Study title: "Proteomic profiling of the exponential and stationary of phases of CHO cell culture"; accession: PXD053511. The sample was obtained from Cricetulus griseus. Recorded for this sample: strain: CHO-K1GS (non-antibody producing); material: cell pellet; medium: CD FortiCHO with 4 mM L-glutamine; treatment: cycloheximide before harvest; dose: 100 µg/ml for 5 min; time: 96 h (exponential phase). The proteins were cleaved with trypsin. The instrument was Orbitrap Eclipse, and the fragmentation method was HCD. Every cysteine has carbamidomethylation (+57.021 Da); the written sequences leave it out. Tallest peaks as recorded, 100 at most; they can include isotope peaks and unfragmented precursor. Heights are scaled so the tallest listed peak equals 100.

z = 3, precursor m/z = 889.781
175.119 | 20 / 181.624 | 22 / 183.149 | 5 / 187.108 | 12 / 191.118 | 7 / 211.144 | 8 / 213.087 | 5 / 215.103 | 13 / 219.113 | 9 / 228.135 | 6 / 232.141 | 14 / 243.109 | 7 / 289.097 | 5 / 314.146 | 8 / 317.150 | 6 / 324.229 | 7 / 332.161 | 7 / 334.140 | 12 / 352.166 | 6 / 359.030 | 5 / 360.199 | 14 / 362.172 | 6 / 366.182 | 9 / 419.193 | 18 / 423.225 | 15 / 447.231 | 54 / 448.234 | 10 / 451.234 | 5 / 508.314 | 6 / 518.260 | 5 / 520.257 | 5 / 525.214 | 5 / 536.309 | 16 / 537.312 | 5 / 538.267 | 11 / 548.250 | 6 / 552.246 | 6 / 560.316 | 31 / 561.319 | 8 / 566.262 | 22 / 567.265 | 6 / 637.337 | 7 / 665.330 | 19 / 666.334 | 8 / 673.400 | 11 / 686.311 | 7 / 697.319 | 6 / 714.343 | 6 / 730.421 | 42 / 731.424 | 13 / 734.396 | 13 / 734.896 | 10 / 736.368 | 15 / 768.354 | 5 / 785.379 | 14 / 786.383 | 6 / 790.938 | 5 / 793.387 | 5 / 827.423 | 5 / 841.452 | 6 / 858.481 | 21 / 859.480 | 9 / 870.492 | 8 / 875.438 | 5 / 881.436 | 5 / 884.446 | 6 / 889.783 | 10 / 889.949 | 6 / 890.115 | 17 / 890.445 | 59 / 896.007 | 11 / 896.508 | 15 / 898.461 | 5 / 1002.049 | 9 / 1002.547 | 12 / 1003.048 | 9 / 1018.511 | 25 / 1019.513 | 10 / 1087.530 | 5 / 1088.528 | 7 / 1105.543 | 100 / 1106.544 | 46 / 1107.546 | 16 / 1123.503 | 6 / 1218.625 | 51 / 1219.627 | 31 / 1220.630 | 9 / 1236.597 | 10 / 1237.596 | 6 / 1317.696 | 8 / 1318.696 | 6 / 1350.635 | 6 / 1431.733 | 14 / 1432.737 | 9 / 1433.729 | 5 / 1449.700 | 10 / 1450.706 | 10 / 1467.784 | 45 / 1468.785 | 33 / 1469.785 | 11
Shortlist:
1. DVFGFVAGSDQLNVISCQGLLSQGR [99%]
Modifications: only the fixed ones
Share of listed intensity explained: 63%
Precursor neutral mass: 2666.321 Da
Stretches of unproven order: D1-V2, S9-Q11
Peak identities:
175.119  y1
187.108  a2
215.103  b2
228.135  int(LN)
232.141  y2
289.097  int(CQ)
352.166  int(FGF)
360.199  y3
362.172  b3
419.193  b4
447.231  y4
448.234  y4 isotope
451.234  int(VFGF)
538.267  a5
548.250  b5-H2O
560.316  y5
561.319  y5 isotope
566.262  b5
567.265  b5 isotope
637.337  a6
665.330  b6
666.334  b6 isotope
673.400  y6
730.421  y7
731.424  y7 isotope
736.368  b7
793.387  b8
841.452  y8-NH3
858.481  y8
859.480  y8 isotope
889.783  prec³⁺
890.115  prec³⁺ isotope
1018.511  y9
1019.513  y9 isotope
1087.530  y10-H2O
1088.528  y10-H2O isotope
1105.543  y10
1106.544  y10 isotope
1107.546  y10 2nd isotope
1123.503  b11
1218.625  y11
1219.627  y11 isotope
1220.630  y11 2nd isotope
1236.597  b12
1237.596  b12 isotope
1317.696  y12
1318.696  y12 isotope
1350.635  b13
1431.733  y13
1432.737  y13 isotope
1433.729  y13 2nd isotope
1449.700  b14
1450.706  b14 isotope